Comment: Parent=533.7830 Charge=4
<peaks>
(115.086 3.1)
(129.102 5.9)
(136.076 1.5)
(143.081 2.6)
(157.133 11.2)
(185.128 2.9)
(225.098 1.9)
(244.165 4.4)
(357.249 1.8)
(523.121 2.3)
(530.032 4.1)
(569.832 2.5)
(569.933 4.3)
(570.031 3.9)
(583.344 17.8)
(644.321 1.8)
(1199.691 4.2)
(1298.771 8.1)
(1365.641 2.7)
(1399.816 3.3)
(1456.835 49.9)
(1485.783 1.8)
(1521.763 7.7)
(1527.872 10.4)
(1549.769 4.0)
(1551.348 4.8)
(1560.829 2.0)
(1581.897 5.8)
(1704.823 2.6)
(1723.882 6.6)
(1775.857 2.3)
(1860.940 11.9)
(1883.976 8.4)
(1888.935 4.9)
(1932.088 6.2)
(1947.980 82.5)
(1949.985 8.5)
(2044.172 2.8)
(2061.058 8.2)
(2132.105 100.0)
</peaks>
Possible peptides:
#1 AISHYAMMKKM(ox)QLPELPK: doubtful, 35%
#2 AISHYAMM(ox)KKMQLPELPK: doubtful, 25%
#3 AISHYAM(ox)MKKMQLPELPK: doubtful, 25%
Organism: Bos taurus | Observed mass: 2131.103 Da
Interpreted peaks, taking the likeliest candidate: 129.102 (y1-H2O), 136.076 (Imm-Y), 157.133 (a2), 185.128 (b2), 244.165 (y2), 357.249 (y3), 583.344 (y5), 1521.763 (a13), 1549.769 (b13), 1560.829 (y13), 1723.882 (y14), 1775.857 (b15), 1860.940 (y15), 1883.976 (y16-CH4SO), 1888.935 (b16), 1947.980 (y16), 2061.058 (y17), 2132.105 (prec)

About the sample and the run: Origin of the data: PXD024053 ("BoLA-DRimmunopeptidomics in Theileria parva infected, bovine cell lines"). Biological source: Bos taurus. Peptides analyzed as is, no protease digest.